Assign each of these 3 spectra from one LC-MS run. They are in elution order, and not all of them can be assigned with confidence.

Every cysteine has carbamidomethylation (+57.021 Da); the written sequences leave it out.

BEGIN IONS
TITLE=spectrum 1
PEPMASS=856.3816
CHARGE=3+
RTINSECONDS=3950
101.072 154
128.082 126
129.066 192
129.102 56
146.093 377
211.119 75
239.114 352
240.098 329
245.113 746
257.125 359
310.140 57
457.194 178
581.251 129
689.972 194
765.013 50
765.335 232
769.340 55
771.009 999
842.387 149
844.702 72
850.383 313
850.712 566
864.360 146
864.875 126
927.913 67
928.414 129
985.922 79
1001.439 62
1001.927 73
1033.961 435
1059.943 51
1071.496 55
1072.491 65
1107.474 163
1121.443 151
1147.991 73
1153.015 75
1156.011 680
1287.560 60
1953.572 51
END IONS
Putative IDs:
- QQPPN[+0.9840]SFSQQHSETQGAEKPDPE (prob. 0.55)
- QQPPNSFSQ[+0.9840]QHSETQGAEKPDPE (prob. 0.15)
- QQPPNSFSQQ[+0.9840]HSETQGAEKPDPE (prob. 0.15)
The fragments leave the site open.
From protein: Ubiquinone biosynthesis protein COQ9, mitochondrial (COQ9, O75208)
Neutral mass: 2566.123 Da
Fragment annotation (best match):
y21+++	771.009
y2	245.113
y21++	1156.011
p-NH3+++	850.712
b2	257.125
b2-H2O	239.114
b2-NH3	240.098
p-H2O+++	850.383
internal-GA	129.066
y4	457.194
y20++	1107.474
a1	101.072
y8	842.387
b21-H2O++	1153.015
y10 isotope	1072.491
y18++	1001.439
y12	1287.560
internal-PPN[+0.9840]	310.140
y10	1071.496

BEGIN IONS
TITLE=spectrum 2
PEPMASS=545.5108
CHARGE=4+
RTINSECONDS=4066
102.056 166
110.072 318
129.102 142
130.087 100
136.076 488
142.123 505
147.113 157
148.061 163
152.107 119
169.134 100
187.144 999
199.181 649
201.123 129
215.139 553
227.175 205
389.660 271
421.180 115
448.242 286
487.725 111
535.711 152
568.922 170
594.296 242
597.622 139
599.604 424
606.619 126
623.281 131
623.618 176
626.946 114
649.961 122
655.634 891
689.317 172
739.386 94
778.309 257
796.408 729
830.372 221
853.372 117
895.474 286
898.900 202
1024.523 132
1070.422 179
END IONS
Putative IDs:
- ITPAHDQNDYEVGQRHGLE (prob. 0.99)
Mods: none
Chemical formula: C92H139N29O33
Theoretical neutral mass: 2178.0090 Da
From protein: Valine--tRNA ligase (VARS1, P26640)
Neutral mass: 2178.014 Da
Order not fixed by the main ion series: D6-D9, Q14-L18
Fragment annotation:
a2	187.144
y17+++	655.634
y7	796.408
b2	215.139
immonium Y	136.076
y15+++	599.604
immonium H	110.072
y8	895.474
y8++	448.242
y10++	594.296
y14++	830.372
y15++	898.900
y16+++ isotope	623.618
y18+++	689.317
immonium E	102.056
y1	148.061
y9	1024.523
y16+++	623.281
b9-H2O++	487.725
y6	739.386

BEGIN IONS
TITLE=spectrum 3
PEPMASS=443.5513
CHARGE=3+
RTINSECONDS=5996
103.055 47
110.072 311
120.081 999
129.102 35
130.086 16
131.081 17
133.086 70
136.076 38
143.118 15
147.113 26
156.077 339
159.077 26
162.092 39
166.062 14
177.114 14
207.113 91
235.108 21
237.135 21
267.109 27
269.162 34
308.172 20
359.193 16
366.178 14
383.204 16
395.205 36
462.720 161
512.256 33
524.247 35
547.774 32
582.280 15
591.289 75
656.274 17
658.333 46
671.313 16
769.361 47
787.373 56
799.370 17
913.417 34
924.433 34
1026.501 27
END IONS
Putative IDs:
- FSAVHEFQNLH (prob. 0.99)
Mods: none
Chemical formula: C61H85N17O17
Theoretical neutral mass: 1327.6309 Da
From protein: Glycogen [starch] synthase, liver (GYS2, P54840)
Neutral mass: 1327.632 Da
Order not fixed by the main ion series: F7-Q8
Fragment annotation:
immonium F	120.081
y1	156.077
immonium H	110.072
y7++	462.720
a2	207.113
y10++	591.289
y6	787.373
y6-H2O	769.361
y5	658.333
internal-SAVH	395.205
y7	924.433
y2	269.162
y8++	512.256
y9++	547.774
internal-HE	267.109
internal-SA	159.077
internal-VH	237.135
b2	235.108
internal-AVH	308.172
internal-SA-CO	131.081
b6	671.313
y3	383.204
y10-H2O++	582.280
y3-NH3	366.178

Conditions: The sample was sourced from Homo sapiens. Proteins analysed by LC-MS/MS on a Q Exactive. Conditions of this sample: method: Q Exactive, LC-MS/MS. Fragmentation technique: HCD.